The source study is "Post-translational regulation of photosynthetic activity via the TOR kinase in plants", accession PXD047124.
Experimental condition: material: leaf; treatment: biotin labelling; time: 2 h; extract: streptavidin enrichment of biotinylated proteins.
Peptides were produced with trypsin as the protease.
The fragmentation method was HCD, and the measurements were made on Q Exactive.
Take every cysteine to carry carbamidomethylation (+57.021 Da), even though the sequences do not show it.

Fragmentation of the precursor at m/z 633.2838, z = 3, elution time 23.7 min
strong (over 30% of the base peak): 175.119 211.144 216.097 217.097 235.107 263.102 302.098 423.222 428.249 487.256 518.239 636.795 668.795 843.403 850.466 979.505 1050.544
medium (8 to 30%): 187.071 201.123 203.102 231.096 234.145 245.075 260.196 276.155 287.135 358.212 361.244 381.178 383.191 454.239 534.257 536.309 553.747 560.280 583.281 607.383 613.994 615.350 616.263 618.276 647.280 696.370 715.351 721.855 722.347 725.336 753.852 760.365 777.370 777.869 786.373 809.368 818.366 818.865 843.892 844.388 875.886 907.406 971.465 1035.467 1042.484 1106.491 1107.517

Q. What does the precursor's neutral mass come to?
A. First m/z − 1.00728, then × 3: 1896.830 Da.

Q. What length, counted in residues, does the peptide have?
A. Its length is 16 residues.

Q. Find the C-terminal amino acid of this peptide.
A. Lysine (K)

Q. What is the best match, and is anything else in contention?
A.
- FDEGLTEAQM(ox)IEHM(ox)SK, 99%

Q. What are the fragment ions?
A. y2 = 234.145, a2 = 235.107, b2 = 263.102, DEG internal = 302.098, y3 = 381.178, y4-CH4SO = 454.239, y4 = 518.239, y9 2+ = 553.747, y5-CH4SO = 583.281, y10 2+ = 618.276, y11-CH4SO 2+ = 636.795, y5 = 647.280, y11 2+ = 668.795, y6-CH4SO = 696.370, y12 2+ = 725.336, y13 2+ = 753.852, y6 = 760.365, y14-CH4SO 2+ = 786.373, y14-H2O 2+ = 809.368, y14 2+ = 818.366, y14 2+ isotope = 818.865, y7-CH4SO = 843.403, y15 2+ = 875.886, y7 = 907.406, y8-CH4SO = 971.465, y8 = 1035.467, y9 = 1106.491

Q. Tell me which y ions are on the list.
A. y2, y3, y4, y5, y6, y7, y8, y9, y10, y11, y12, y13, y14 and y15.

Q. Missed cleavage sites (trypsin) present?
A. Zero.

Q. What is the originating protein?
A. Glycine cleavage system P protein (LOC107783010, A0A1S3Z4R3, Nicotiana tabacum), residues 132 to 147; number of other genes with the same peptide: 1.

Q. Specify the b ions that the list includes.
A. b2.